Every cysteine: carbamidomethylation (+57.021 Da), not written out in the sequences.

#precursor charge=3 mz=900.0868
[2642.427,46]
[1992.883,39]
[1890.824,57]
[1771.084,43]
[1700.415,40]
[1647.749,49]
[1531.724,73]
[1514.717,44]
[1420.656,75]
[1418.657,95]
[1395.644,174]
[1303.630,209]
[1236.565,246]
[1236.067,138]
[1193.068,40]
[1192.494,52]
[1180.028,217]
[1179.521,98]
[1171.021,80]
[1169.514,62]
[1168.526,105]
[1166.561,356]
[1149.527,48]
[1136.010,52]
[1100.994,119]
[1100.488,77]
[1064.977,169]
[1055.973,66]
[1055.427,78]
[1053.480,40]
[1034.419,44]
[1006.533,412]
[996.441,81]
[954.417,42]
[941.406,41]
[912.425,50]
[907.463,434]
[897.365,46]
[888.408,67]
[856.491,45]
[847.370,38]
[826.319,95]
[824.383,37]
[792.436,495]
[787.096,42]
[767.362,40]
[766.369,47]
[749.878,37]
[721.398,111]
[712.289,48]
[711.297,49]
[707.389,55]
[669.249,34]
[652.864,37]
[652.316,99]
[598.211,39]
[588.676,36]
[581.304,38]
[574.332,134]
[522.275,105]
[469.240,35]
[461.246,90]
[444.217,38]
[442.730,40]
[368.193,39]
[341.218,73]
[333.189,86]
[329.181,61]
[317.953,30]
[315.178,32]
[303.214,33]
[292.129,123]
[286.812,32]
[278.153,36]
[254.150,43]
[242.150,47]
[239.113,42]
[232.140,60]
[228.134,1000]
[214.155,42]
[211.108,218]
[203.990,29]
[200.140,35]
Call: VQISAAHTDEDIDHCVDAFIQTGR, 0.99
Modified residues: only the fixed ones; Molecular formula: C113H176N34O41S; Theoretical neutral mass: 2697.2453 Da; Precursor mass error: -2.5 ppm; Cleavages seen: 20 of 23; From protein: 2-amino-3-ketobutyrate coenzyme A ligase, mitochondrial (gcat, A0A8P4GJ67); Protein's organism: Dicentrarchus labrax; Measured neutral mass: 2697.239 Da
Fragment matches: 232.140 is y2 | 333.189 is y3 | 461.246 is y4 | 574.332 is y5 | 721.398 is y6 | 792.436 is y7 | 907.463 is y8 | 1006.533 is y9 | 1166.561 is y10 | 1303.630 is y11 | 652.316 is y11 2+ | 1418.657 is y12 | 1531.724 is y13 | 766.369 is y13 2+ | 888.408 is y15 2+ | 1890.824 is y16 | 996.441 is y17 2+ | 1064.977 is y18 2+ | 1100.488 is y19 2+ | 1136.010 is y20 2+ | 1179.521 is y21 2+ | 1236.067 is y22 2+ | 824.383 is y22 3+ | 228.134 is b2 | 341.218 is b3 | 707.389 is b7 | 1395.644 is b13 | 315.178 is y3-H2O | 444.217 is y4-NH3 | 1055.973 is y18-H2O 2+ | 1171.021 is y21-NH3 2+ | 211.108 is b2-NH3 | 1149.527 is b11-H2O | 200.140 is a2 | 214.155 is int. QI-CO | 239.113 is int. HT | 242.150 is int. QI | 329.181 is int. QIS | 1100.994 is y19 2+ 13C | 1180.028 is y21 2+ 13C | 1236.565 is y22 2+ 13C

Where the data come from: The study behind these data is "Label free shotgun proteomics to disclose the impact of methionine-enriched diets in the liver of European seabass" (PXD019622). The sample under study is from Dicentrarchus labrax. Recorded for this sample: material: liver; time: 85 days of feeding. Protein digestion was performed with trypsin. Tandem mass spectra were obtained on Q Exactive.